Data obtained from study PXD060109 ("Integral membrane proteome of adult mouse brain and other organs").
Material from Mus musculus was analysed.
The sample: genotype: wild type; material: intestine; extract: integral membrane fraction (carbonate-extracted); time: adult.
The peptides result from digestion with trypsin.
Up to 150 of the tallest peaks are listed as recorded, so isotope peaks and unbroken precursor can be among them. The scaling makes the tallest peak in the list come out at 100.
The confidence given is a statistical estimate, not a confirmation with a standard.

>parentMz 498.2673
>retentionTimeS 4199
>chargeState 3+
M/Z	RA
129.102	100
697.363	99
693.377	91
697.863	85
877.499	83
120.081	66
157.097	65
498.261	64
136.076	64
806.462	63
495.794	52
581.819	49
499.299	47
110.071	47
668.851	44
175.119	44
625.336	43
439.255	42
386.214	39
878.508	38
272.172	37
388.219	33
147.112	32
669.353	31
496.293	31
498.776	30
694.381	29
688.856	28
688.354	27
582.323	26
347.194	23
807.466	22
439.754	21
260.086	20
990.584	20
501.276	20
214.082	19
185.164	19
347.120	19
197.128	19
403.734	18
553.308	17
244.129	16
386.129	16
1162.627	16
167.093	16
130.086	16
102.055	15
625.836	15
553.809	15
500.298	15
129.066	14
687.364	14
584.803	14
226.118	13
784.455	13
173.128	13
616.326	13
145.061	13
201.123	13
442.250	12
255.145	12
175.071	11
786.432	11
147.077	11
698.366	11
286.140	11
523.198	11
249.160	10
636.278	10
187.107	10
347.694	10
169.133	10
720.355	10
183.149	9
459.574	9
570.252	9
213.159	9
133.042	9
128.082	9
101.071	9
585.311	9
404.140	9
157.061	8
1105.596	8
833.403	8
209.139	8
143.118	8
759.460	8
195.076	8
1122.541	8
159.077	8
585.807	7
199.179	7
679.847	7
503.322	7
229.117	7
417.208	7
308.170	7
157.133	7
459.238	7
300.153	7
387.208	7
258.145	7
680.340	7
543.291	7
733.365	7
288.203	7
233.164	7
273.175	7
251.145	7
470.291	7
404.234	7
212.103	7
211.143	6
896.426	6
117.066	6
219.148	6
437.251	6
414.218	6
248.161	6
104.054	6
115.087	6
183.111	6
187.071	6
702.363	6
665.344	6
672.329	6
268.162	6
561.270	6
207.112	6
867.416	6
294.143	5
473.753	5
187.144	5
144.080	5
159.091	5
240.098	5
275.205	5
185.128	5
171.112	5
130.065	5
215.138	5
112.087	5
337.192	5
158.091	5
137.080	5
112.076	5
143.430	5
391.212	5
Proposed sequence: VGSSGDIALH(+57.02)LNPR
Probability correct: 75%
Precursor neutral mass: 1491.780 Da
Fragment matches: 110.071 (H immonium), 112.087 (R-NH3 immonium), 117.066 (internal GS-CO), 129.102 (a2), 145.061 (internal GS), 147.077 (internal SS-CO), 157.061 (internal SS-H2O), 157.097 (b2), 157.133 (internal IA-CO), 158.091 (y1-NH3), 175.071 (internal SS), 175.119 (y1), 185.128 (internal IA), 201.123 (internal DI-CO), 212.103 (internal NP), 226.118 (b3-H2O), 229.117 (internal DI), 244.129 (b3), 255.145 (y2-NH3), 260.086 (internal SGD), 272.172 (y2), 273.175 (y2 isotope), 286.140 (internal GDI), 300.153 (internal DIA), 308.170 (internal LH(+57.02)), 347.120 (internal SSGD), 347.194 (y5 2+), 347.694 (y5 2+ isotope), 386.214 (y3), 403.734 (y6 2+), 404.234 (y6 2+ isotope), 439.255 (y7 2+), 439.754 (y7 2+ isotope), 495.794 (y8 2+), 496.293 (y8 2+ isotope), 553.308 (y9 2+), 553.809 (y9 2+ isotope), 581.819 (y10 2+), 582.323 (y10 2+ isotope), 616.326 (y11-H2O 2+), 625.336 (y11 2+), 625.836 (y11 2+ isotope), 668.851 (y12 2+), 669.353 (y12 2+ isotope), 688.354 (y13-H2O 2+), 688.856 (y13-H2O 2+ isotope), 693.377 (y5), 694.381 (y5 isotope), 697.363 (y13 2+), 697.863 (y13 2+ isotope), 698.366 (y13 2+ 2nd isotope), 806.462 (y6), 807.466 (y6 isotope), 877.499 (y7), 878.508 (y7 isotope), 990.584 (y8), 1162.627 (y10)